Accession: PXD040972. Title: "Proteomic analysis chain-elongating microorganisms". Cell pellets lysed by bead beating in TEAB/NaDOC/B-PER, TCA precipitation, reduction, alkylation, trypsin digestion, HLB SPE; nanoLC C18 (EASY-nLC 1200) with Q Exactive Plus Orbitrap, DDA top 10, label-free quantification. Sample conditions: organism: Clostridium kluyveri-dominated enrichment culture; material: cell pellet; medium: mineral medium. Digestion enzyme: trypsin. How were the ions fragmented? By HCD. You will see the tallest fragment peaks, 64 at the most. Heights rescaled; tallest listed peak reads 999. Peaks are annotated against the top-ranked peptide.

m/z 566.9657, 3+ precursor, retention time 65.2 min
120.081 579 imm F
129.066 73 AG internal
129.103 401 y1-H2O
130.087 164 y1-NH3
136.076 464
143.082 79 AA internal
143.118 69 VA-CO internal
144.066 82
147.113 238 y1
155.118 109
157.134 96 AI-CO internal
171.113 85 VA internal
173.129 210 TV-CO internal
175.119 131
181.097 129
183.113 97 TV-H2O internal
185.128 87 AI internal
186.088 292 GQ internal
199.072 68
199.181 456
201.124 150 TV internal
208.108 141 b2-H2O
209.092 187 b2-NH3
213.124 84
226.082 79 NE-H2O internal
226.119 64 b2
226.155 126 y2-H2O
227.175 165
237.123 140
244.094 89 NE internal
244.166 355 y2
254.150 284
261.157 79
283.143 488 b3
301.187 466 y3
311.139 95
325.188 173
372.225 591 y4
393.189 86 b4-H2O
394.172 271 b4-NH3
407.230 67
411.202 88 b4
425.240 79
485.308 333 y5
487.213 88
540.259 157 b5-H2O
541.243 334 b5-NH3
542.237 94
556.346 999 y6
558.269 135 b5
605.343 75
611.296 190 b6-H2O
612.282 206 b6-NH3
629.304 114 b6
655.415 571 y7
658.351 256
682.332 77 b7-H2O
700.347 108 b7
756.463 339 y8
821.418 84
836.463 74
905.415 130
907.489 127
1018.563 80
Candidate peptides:
- QPGQFAANETVAIAGPK, probability 99%
Calculated monoisotopic mass: 1697.8737 Da; Explained intensity: 72%; Cleavages seen: 14 of 16; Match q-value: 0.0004; Order not fixed by the main ion series: Q1-P2, N8-E9